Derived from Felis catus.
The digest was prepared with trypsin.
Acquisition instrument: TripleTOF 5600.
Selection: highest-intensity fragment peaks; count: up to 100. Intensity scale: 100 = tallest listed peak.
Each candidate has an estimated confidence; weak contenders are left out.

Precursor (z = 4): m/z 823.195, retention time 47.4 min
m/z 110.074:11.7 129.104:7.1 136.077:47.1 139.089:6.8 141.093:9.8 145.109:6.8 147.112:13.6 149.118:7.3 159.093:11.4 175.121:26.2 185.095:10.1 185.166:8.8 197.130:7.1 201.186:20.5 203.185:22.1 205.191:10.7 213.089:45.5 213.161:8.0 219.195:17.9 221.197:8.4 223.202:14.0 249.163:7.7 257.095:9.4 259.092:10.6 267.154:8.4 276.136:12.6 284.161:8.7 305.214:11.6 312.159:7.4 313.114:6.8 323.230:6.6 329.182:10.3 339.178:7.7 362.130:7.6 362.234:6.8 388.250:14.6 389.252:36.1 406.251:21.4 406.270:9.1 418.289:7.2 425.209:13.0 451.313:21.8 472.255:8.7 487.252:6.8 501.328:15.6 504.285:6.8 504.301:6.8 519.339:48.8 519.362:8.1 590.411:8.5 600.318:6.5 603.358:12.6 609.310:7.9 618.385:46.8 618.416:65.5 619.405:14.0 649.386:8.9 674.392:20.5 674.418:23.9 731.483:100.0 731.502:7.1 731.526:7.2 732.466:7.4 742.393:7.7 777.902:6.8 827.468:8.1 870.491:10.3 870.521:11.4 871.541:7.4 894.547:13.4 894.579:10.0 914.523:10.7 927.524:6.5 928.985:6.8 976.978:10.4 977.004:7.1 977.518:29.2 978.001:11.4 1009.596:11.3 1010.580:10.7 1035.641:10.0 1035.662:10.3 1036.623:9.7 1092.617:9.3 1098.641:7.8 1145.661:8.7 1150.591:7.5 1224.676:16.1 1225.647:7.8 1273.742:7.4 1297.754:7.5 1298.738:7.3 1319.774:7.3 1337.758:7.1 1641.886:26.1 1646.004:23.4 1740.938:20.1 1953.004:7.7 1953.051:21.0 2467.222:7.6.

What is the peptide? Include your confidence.
1. (+304.21)-TIVLYDTNLPDVSAADFDK(+304.21)VDLTR (prob. 0.99)

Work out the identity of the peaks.
Imm-Y	136.08
y1	175.12
tag ion	305.21
TNL internal	329.18
y3	389.25
y4-NH3	487.25
b2-H2O	501.33
y4	504.29
b2	519.34
a3	590.41
b3	618.42
y8++	649.39
b4	731.50
y10++	742.39
b5	894.55
y15++	977.00
b6	1009.60
y6	1035.64
b7-H2O	1092.62
b8	1224.68
y8	1297.75
b9-H2O	1319.77
b9	1337.76
y12	1641.89
y13	1740.94
y15	1953.00

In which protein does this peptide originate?
Carbohydrate kinase PfkB domain-containing protein (KHK, A0ABI7XFM4), residues 154 to 177.

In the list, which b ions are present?
b2, b3, b4, b5, b6, b8 and b9.